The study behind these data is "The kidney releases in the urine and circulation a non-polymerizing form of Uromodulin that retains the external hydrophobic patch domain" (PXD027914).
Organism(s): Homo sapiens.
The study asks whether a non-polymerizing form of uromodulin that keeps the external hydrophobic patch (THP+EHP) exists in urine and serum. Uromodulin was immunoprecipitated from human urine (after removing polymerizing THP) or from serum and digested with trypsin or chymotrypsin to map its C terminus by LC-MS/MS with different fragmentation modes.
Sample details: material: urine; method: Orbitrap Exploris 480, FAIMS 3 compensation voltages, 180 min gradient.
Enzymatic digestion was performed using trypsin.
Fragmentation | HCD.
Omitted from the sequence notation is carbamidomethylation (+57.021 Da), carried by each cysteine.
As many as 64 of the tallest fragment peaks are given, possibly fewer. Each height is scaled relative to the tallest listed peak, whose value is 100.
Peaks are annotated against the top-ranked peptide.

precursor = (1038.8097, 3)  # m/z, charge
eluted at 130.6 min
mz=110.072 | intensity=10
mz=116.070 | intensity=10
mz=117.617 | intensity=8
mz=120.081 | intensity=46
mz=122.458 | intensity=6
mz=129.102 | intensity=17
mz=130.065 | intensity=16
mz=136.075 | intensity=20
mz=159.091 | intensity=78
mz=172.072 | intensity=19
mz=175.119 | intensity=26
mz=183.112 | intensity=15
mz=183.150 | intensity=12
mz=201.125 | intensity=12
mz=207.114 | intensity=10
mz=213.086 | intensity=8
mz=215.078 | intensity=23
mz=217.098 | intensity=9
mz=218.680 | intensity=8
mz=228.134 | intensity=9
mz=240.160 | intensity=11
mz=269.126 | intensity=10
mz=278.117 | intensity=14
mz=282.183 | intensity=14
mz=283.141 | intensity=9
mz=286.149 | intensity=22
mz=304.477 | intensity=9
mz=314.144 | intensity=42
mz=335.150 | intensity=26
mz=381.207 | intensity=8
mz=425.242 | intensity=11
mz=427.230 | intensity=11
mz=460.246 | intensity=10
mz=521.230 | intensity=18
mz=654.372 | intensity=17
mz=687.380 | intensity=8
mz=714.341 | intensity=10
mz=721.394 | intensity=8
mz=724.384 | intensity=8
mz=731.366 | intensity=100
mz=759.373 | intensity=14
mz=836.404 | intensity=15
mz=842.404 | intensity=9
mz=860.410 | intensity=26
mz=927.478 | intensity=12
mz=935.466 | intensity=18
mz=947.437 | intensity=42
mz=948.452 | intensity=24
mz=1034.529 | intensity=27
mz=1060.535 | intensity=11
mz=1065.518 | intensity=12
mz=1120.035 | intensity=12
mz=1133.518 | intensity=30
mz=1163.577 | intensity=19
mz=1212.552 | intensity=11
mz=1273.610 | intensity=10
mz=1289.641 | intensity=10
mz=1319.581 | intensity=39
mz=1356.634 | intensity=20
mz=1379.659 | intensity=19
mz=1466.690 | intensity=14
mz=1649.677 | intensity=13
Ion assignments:
y5+	731.366
Imm-W	159.091
y7+	947.437
b3+	314.144
y10+	1319.581
y8+	1133.518
b10+	1034.529
y6+	860.410
y2+	335.150
y1+	175.119
b2+	215.078
a3+	286.149
b11+	1163.577
int(GN)	172.072
b9+	935.466
y3+	521.230
b8+	836.404
b4+	427.230
y5-NH3+	714.341
Imm-H	110.072
y6-H2O+	842.404
ID: [Carbamyl]-GNVLGNTHVVESQSGSWGEWSEPLWCR - more likely than not